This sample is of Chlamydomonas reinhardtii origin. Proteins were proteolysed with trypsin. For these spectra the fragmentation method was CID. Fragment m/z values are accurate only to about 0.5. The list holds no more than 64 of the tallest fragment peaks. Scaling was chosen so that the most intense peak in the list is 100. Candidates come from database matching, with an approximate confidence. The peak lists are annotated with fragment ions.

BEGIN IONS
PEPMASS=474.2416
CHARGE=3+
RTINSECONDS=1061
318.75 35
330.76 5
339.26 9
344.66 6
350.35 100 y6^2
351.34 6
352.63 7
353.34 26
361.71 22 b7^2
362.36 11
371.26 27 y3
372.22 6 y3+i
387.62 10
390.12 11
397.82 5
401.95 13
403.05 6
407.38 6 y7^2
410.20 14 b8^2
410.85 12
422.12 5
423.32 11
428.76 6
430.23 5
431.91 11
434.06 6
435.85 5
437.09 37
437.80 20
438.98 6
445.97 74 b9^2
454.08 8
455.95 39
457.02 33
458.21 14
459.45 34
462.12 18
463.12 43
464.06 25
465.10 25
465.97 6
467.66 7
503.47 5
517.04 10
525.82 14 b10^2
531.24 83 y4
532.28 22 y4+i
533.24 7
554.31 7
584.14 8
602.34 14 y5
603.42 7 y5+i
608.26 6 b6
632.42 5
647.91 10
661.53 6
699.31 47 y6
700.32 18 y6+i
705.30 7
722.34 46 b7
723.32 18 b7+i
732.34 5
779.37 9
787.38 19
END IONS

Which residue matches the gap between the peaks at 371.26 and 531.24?
The gap is 159.98, which matches cysteine (C) with carbamidomethylation, residue mass 160.03.

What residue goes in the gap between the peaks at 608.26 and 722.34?
The gap amounts to 114.08; the matching residue is asparagine (N) at residue mass 114.04.

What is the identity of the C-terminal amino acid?
Arginine (R).

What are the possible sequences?
VHISNGNPAC[+57.0215]PVR [99%]